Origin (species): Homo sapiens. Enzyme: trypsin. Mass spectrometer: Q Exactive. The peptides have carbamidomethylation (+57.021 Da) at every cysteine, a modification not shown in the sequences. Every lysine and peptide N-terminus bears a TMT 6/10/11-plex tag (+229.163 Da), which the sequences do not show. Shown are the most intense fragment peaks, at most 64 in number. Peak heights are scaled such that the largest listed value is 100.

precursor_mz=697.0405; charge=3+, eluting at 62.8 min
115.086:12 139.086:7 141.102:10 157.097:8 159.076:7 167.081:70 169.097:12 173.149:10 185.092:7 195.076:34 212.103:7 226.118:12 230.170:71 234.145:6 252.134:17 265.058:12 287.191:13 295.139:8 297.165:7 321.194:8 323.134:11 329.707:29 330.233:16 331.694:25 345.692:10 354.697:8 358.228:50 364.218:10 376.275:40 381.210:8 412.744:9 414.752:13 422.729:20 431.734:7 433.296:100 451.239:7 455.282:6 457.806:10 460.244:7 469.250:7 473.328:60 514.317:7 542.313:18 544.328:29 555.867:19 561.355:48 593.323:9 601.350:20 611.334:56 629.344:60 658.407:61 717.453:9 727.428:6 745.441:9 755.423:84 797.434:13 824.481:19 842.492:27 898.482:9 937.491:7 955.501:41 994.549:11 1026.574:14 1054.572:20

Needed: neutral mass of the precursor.
In daltons, 2088.100, from (m/z − 1.00728) × 3.

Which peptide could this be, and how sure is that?
1. GAPSSPATGVLPS(ph)PQGK | high

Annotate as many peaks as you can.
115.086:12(?) 139.086:7(?) 141.102:10(int. AP-CO) 157.097:8(int. GV) 159.076:7(int. TG) 167.081:70(int. PS-H2O) 169.097:12(int. AP) 173.149:10(?) 185.092:7(int. PS) 195.076:34(?) 212.103:7(?) 226.118:12(int. PQ) 230.170:71(intact tag) 234.145:6(?) 252.134:17(?) 265.058:12(int. PS(ph)) 287.191:13(b1) 295.139:8(?) 297.165:7(?) 321.194:8(y4-NH3^2) 323.134:11(?) 329.707:29(y4^2) 330.233:16(a2) 331.694:25(?) 345.692:10(?) 354.697:8(?) 358.228:50(b2) 364.218:10(y5-H3PO4^2) 376.275:40(y1) 381.210:8(?) 412.744:9(y6-H3PO4^2) 414.752:13(?) 422.729:20(?) 431.734:7(?) 433.296:100(y2) 451.239:7(?) 455.282:6(b3) 457.806:10(?) 460.244:7(?) 469.250:7(?) 473.328:60(?) 514.317:7(a4) 542.313:18(b4) 544.328:29(y3-NH3) 555.867:19(?) 561.355:48(y3) 593.323:9(?) 601.350:20(a5) 611.334:56(b5-H2O) 629.344:60(b5) 658.407:61(y4) 717.453:9(?) 727.428:6(y5-H3PO4) 745.441:9(?) 755.423:84(?) 797.434:13(b7) 824.481:19(y6-H3PO4) 842.492:27(?) 898.482:9(b8) 937.491:7(b9-H2O) 955.501:41(b9) 994.549:11(?) 1026.574:14(a10) 1054.572:20(b10)

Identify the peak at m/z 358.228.
The ion b2 accounts for m/z 358.228: the first 2 residues (GA), charge 1+.